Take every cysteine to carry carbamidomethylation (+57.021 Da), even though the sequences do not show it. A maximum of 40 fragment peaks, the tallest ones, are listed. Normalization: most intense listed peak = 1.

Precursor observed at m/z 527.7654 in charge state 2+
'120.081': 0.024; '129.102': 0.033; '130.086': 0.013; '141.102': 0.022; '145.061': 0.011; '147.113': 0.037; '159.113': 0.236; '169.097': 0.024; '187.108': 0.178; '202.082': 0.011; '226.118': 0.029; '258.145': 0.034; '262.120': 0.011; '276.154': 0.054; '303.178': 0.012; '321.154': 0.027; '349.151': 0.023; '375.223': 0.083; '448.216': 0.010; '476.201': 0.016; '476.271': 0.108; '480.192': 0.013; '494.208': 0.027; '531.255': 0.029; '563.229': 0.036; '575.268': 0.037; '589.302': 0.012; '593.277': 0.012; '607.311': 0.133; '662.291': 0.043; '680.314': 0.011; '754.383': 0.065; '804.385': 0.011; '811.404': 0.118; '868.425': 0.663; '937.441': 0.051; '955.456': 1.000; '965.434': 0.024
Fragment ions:
  147.113 y1
  276.154 y2
  375.223 y3
  476.271 y4
  607.311 y5
  754.383 y6
  811.404 y7
  868.425 y8
  955.456 y9
  187.108 b2
  448.216 b5
  680.314 b7
  129.102 y1-18
  130.086 y1-17
  258.145 y2-18
  589.302 y5-18
  937.441 y9-18
  169.097 b2-18
  226.118 b3-18
  662.291 b7-18
  159.113 a2
  145.061 internal SG
  202.082 internal SGG
  262.120 internal GGF
  349.151 internal SGGF
  120.081 immonium F
Top hit: VSGGFMTVEK (prob. 99%)
Molecular formula: C46H75N11O15S; Theoretical neutral mass: 1053.5165 Da; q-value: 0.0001; Observed mass: 1053.516 Da

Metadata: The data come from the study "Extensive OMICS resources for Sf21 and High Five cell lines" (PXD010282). The study covers Spodoptera frugiperda and Trichoplusia ni. The sample: strain: High Five; material: cells; extract: tryptic peptides, high pH reversed-phase prefractionated; method: MaxQuant Andromeda peak list, HCD FTMS. Proteolysis was carried out with trypsin. The peak lists were processed by MaxQuant, which moves fragments of known charge to their 1+ m/z.